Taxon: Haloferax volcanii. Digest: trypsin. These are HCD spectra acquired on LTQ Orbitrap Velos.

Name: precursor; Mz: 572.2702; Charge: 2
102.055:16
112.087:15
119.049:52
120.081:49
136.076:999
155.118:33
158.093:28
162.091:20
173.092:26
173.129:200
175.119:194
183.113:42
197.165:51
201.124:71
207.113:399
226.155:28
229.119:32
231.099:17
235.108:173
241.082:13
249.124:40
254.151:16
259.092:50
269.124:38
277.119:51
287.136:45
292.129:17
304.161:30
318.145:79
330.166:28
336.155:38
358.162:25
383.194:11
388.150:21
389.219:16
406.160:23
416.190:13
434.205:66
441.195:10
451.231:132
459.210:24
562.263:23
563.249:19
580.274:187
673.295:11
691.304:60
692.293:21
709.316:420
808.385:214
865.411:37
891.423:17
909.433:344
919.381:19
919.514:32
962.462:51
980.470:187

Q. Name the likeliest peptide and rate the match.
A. YATVEEFER [0.99]

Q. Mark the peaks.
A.
175.119,y1
304.161,y2
451.231,y3
580.274,y4
709.316,y5
808.385,y6
909.433,y7
980.470,y8
235.108,b2
336.155,b3
158.093,y1-NH3
287.136,y2-NH3
434.205,y3-NH3
562.263,y4-H2O
563.249,y4-NH3
691.304,y5-H2O
692.293,y5-NH3
891.423,y7-H2O
962.462,y8-H2O
318.145,b3-H2O
207.113,a2
173.092,int. AT
173.129,int. TV-CO
183.113,int. TV-H2O
201.124,int. TV
229.119,int. VE
231.099,int. EE-CO
241.082,int. EE-H2O
249.124,int. EF-CO
259.092,int. EE
277.119,int. EF
330.166,int. TVE
358.162,int. VEE
388.150,int. EEF-H2O
406.160,int. EEF
459.210,int. TVEE
102.055,immonium E
112.087,immonium R-NH3
120.081,immonium F
136.076,immonium Y

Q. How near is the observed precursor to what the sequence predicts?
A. Compared with the calculated m/z (572.2695), the error amounts to +1.3 ppm.

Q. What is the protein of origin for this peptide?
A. Translation initiation factor eIF-2B (FQA18_04565, A0A6C0UW22), residues 36 to 44; the same sequence is also encoded elsewhere (other genes: 1).